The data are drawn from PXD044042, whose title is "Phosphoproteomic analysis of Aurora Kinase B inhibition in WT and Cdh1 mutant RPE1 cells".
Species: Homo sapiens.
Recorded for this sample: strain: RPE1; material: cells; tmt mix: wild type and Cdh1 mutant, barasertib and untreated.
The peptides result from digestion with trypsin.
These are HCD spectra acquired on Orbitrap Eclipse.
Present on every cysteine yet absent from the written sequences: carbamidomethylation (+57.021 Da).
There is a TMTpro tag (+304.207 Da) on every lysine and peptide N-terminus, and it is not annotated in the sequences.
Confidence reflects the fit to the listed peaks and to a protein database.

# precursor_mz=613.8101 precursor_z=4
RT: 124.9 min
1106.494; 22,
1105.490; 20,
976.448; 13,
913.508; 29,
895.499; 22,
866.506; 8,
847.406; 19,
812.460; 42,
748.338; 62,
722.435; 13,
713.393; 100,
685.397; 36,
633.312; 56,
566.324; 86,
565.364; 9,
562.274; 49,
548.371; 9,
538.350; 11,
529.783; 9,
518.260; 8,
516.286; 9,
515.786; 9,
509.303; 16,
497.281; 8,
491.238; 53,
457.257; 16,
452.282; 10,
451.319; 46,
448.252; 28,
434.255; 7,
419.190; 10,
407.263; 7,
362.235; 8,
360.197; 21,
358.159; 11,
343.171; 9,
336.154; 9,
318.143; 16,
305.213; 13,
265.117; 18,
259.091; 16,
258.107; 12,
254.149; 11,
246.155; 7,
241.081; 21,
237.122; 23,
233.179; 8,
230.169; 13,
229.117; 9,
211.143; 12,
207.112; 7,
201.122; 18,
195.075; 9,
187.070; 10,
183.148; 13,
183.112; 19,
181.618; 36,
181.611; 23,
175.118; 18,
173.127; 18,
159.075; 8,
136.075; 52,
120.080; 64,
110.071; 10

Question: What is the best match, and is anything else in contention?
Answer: GFGFVTYATVEEVDAAMNAR, 99%

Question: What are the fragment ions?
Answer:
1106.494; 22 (y(10) isotope),
1105.490; 20 (y(10)),
976.448; 13 (y(9)),
913.508; 29 (b(6)),
895.499; 22 (b(6)-H2O),
866.506; 8 (unassigned),
847.406; 19 (y(8)),
812.460; 42 (b(5)),
748.338; 62 (y(7)),
722.435; 13 (unassigned),
713.393; 100 (b(4)),
685.397; 36 (a(4)),
633.312; 56 (y(6)),
566.324; 86 (b(3)),
565.364; 9 (unassigned),
562.274; 49 (y(5)),
548.371; 9 (unassigned),
538.350; 11 (unassigned),
529.783; 9 (unassigned),
518.260; 8 (unassigned),
516.286; 9 (unassigned),
515.786; 9 (unassigned),
509.303; 16 (b(2)),
497.281; 8 (unassigned),
491.238; 53 (y(4)),
457.257; 16 (unassigned),
452.282; 10 (unassigned),
451.319; 46 (unassigned),
448.252; 28 (unassigned),
434.255; 7 (unassigned),
419.190; 10 (unassigned),
407.263; 7 (unassigned),
362.235; 8 (b(1)),
360.197; 21 (y(3)),
358.159; 11 (int VEE),
343.171; 9 (y(3)-NH3),
336.154; 9 (int TYA),
318.143; 16 (int TYA-H2O),
305.213; 13 (intact tag),
265.117; 18 (int TY),
259.091; 16 (int EE),
258.107; 12 (int DAA),
254.149; 11 (unassigned),
246.155; 7 (y(2)),
241.081; 21 (int EE-H2O),
237.122; 23 (int TY-CO),
233.179; 8 (unassigned),
230.169; 13 (unassigned),
229.117; 9 (int VE),
211.143; 12 (unassigned),
207.112; 7 (unassigned),
201.122; 18 (int VT),
195.075; 9 (unassigned),
187.070; 10 (int DA),
183.148; 13 (unassigned),
183.112; 19 (int VT-H2O),
181.618; 36 (unassigned),
181.611; 23 (unassigned),
175.118; 18 (y(1)),
173.127; 18 (int VT-CO),
159.075; 8 (int DA-CO),
136.075; 52 (Y immonium),
120.080; 64 (F immonium),
110.071; 10 (unassigned)